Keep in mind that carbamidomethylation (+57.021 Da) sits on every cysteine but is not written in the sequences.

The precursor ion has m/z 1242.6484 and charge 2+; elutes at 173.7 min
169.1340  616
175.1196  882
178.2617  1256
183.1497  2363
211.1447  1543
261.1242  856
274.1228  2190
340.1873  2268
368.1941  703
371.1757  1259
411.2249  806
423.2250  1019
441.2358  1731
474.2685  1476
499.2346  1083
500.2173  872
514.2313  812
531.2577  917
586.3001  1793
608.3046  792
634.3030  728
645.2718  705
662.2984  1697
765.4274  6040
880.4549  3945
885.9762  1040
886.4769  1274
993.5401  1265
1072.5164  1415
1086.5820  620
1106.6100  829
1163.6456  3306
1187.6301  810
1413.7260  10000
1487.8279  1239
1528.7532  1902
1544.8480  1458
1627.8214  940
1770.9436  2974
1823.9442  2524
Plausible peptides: {"ICPIETPEGPNIGLIN(+0.98)SLATFAR": "secure"}
PTMs: deamidation on N16
Chemical formula: C110H178N28O35S
Theoretical neutral mass: 2483.2730 Da
Precursor mass error: +3.7 ppm
Matched intensity: 47%
Bonds covered: 10 of 22
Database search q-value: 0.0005
Source protein: DNA-directed RNA polymerase subunit beta (rpoB, Q2K9M4)
Species: Rhizobium etli
Precursor neutral mass: 2483.282 Da
Residues the ladder does not order: I1-C2, I4-T6, P7-E8, P10-I12, G13-L14, S17-A22
Peak annotations:
mz,ion
175.1196,y1+
765.4274,y7+
880.4549,y8+
993.5401,y9+
1163.6456,y11+
1487.8279,y14+
1544.8480,y15+
1770.9436,y17+
885.9762,y17++
274.1228,b2+
371.1757,b3+
340.1873,int(PIE)
441.2358,int(PIET)
500.2173,int(CPIE)
608.3046,int(PEGPNI)
886.4769,y17++ isotope

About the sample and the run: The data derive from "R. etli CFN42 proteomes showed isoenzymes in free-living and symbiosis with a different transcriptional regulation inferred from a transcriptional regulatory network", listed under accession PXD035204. Organism: Rhizobium etli CFN 42. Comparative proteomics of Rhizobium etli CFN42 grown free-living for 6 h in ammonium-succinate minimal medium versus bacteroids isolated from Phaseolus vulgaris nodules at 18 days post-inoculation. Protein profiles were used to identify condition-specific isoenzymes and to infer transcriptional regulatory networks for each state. The sample: strain: CFN42; material: free-living cells; setting: free-living culture; time: 6 h growth; medium: minimal medium with ammonium chloride and succinate. Protease for the digest: trypsin. These are HCD spectra acquired on LTQ.